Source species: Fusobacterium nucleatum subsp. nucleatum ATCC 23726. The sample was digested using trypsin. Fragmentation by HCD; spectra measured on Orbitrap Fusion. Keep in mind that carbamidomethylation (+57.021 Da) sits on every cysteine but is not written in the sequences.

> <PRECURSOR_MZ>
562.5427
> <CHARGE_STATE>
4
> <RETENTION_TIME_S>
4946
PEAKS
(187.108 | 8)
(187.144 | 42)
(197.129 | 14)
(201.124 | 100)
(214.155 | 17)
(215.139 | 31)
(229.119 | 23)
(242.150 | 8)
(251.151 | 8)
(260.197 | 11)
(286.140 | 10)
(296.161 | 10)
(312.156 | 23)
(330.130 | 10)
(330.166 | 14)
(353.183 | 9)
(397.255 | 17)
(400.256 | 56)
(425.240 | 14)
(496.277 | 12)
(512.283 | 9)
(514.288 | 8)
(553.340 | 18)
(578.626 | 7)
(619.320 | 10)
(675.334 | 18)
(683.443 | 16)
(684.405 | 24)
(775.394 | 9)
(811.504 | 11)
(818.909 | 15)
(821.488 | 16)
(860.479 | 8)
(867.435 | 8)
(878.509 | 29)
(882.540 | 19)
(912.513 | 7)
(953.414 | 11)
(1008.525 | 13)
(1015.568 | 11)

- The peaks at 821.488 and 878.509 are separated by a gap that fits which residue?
  That is a gap of 57.021, so it matches glycine (G) (residue mass 57.021).

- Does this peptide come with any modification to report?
  No reportable modification.

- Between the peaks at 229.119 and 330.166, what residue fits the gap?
  Gap of 101.047 observed, consistent with residue mass 101.048 for threonine (T).

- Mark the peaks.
  260.20,y2
397.26,y3
512.28,y4
242.15,y6+++
821.49,y7
878.51,y8
1015.57,y9
675.33,y12++
775.39,y14++
818.91,y15++
867.44,y16++
578.63,y16+++
229.12,b2
330.17,b3
514.29,b5
312.16,b3-H2O
425.24,b4-H2O
496.28,b5-H2O
201.12,a2
187.14,internal LT-CO
197.13,internal PV
215.14,internal LT
251.15,internal HI

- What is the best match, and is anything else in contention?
  - DLTLAPSSLSSCHGPVIDHIK (confidence 99%)

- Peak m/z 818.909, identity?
  The annotation at m/z 818.909 is y15++, which stands for the last 15 residues (SSLSSCHGPVIDHIK), charge 2+.

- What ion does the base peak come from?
  The annotation at m/z 201.124 is a2, which stands for the first 2 residues (DL), charge 1+, minus CO.